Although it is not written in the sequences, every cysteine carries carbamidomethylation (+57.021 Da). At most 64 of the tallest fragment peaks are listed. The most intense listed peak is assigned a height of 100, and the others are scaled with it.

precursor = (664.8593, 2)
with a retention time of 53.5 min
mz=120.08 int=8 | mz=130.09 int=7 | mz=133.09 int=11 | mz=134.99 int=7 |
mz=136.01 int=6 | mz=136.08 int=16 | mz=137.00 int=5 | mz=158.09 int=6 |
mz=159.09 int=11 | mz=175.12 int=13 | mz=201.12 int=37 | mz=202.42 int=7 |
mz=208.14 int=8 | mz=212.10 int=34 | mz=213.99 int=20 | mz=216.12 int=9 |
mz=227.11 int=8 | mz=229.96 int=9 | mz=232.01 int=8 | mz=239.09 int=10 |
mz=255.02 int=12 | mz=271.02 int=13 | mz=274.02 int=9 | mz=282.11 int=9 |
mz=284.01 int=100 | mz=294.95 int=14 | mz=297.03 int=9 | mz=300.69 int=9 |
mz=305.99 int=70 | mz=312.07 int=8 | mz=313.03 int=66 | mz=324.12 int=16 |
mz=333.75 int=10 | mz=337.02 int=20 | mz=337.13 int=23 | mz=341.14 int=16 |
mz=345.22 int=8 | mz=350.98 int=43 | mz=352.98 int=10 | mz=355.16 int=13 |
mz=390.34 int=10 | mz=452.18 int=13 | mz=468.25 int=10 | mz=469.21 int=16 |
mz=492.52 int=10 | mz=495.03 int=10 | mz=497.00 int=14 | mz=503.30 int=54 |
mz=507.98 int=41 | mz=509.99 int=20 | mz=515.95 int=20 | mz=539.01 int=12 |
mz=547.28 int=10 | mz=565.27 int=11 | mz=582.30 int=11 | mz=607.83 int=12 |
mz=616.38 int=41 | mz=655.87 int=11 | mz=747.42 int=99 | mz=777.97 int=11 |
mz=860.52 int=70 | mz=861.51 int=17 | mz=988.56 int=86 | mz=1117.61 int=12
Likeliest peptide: NPEQIMLSAAVR
Assignment confidence: 0.99
Modifications: none | Formula: C56H97N17O18S | Calculated mass: 1327.6918 Da | Precursor error: +9.2 ppm | From protein: Glycerophosphodiester phosphodiesterase domain-containing protein 5 (GDPD5, Q8WTR4) | Protein positions: 529-540 | Taxon: Homo sapiens
Identified fragments: 175.12 y1 | 345.22 y3 | 503.30 y5 | 616.38 y6 | 747.42 y7 | 988.56 y9 | 1117.61 y10 | 607.83 y11++ | 212.10 b2 | 341.14 b3 | 469.21 b4 | 582.30 b5 | 158.09 y1-NH3 | 324.12 b3-NH3 | 452.18 b4-NH3 | 565.27 b5-NH3 | 355.16 int(PEQ) | 468.25 int(PEQI)

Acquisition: Material from Homo sapiens was analysed. The peptide ions were fragmented by HCD.